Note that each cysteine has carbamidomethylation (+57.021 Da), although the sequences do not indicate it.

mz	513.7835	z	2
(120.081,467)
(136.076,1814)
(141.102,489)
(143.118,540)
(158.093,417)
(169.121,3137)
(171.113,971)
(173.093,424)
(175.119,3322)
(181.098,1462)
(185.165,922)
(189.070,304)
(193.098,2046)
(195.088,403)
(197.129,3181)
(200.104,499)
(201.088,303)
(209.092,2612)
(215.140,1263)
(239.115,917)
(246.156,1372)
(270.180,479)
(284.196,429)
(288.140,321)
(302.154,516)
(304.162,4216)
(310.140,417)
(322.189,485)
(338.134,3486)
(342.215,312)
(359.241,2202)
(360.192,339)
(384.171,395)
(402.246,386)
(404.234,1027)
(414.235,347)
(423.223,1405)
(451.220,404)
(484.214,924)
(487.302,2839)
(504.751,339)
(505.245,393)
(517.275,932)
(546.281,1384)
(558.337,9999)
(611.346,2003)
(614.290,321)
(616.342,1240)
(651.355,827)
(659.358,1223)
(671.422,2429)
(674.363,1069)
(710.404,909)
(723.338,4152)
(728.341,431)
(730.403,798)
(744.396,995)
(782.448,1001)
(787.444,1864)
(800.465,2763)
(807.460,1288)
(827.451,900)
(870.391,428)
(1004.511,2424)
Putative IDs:
1. EPEIAQLAR - very strong
Formula: C44H75N13O15
Theoretical neutral mass: 1025.5506 Da
Precursor mass error: +1.8 ppm
Bonds covered: 7 of 8
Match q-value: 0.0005
From protein: Dihydropteroate synthase (folP, Q57DA1)
Position in protein: 127-135
Protein's organism: Brucella abortus
Measured neutral mass: 1025.552 Da
Residues the ladder does not order: E1-P2
Annotation:
m/z 158.093: y1-17
m/z 175.119: y1
m/z 209.092: b2-18
m/z 246.156: y2
m/z 338.134: b3-18
m/z 342.215: y3-17
m/z 359.241: y3
m/z 451.220: b4-18
m/z 487.302: y4
m/z 558.337: y5
m/z 671.422: y6
m/z 782.448: y7-18
m/z 800.465: y7

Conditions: The origin of the sample is Brucella abortus. Sample conditions: strain: 104-M; material: cells. Proteins were subjected to digestion with trypsin. Mass spectrometer used: Q Exactive.